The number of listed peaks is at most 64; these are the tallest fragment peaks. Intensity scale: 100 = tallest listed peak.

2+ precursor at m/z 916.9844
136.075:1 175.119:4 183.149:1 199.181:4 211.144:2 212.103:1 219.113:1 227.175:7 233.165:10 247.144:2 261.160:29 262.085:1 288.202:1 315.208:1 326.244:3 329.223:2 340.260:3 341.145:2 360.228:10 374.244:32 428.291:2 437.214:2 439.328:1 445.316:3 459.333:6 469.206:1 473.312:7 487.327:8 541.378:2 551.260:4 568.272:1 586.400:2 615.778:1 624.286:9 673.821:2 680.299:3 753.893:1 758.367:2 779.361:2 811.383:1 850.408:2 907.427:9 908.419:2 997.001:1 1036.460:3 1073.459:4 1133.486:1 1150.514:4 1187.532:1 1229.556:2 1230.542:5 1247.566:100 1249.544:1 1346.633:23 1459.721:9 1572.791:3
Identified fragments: {"y1": 175.12, "y3": 437.21, "y4": 551.26, "y5": 680.30, "y6": 779.36, "y7": 850.41, "y8": 907.43, "y9": 1036.46, "y10": 1150.51, "y11": 1247.57, "y11(2+)": 624.29, "y12": 1346.63, "y12(2+)": 673.82, "y13": 1459.72, "y14": 1572.79, "b2": 261.16, "b3": 374.24, "b4": 487.33, "b5": 586.40, "y10-NH3": 1133.49, "y11-H2O": 1229.56, "y11-NH3": 1230.54, "y11-NH3(2+)": 615.78, "a2": 233.17, "a4": 459.33, "internal LL-CO": 199.18, "internal PN": 212.10, "internal LL": 227.18, "internal LIV": 326.24, "internal LLI": 340.26, "internal PNE": 341.15, "internal LLIV": 439.33, "internal PNEGA": 469.21, "internal PNEGAV": 568.27}
Top candidate: FLLIVPNEGAVENFDR
Reliability: 99%
Modifications: none | Chemical formula: C84H129N21O25 | Monoisotopic mass: 1831.9468 Da | Share of listed intensity explained: 85% | Backbone bonds with an ion: 13 of 15 | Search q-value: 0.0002 | Measured neutral mass: 1831.954 Da | Order taken from the database: F1-L2, F14-D15

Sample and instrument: Species in the dataset: Anaerostipes caccae and Pseudoramibacter alactolyticus. Conditions of this sample: material: cells; time: mid-exponential phase. Enzyme: trypsin. MS2 spectra: HCD, acquired on Q Exactive.